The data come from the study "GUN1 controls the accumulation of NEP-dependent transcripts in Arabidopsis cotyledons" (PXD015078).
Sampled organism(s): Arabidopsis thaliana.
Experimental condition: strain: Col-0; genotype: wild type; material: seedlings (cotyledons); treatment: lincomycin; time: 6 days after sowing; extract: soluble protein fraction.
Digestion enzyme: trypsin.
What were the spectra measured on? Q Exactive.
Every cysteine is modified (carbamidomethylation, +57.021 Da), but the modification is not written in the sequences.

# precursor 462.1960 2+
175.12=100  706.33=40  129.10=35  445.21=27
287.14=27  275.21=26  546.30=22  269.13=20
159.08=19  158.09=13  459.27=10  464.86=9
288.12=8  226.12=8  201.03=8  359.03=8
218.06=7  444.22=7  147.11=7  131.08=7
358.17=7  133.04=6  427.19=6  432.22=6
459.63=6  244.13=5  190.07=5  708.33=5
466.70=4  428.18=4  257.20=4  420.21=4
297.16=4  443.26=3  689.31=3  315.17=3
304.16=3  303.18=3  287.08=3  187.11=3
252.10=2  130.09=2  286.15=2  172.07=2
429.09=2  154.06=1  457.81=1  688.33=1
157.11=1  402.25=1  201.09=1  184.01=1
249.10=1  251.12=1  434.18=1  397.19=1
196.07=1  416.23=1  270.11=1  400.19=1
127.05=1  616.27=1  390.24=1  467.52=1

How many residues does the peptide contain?
Its length is 8 residues.

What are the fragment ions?
175.12 [y1], 303.18 [y2], 402.25 [y3], 459.27 [y4], 546.30 [y5], 706.33 [y6], 218.06 [b2], 157.11 [y1-H2O], 158.09 [y1-NH3], 286.15 [y2-NH3], 688.33 [y6-H2O], 689.31 [y6-NH3], 190.07 [a2], 226.12 [int(SGV-H2O)], 244.13 [int(SGV)], 133.04 [imm(C(cam))]

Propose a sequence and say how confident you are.
GCCSGVQR
Confidence in the match: 99%

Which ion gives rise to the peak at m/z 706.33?
The peak at m/z 706.33 comes from y6, that is, the last 6 residues (CSGVQR), charge 1+.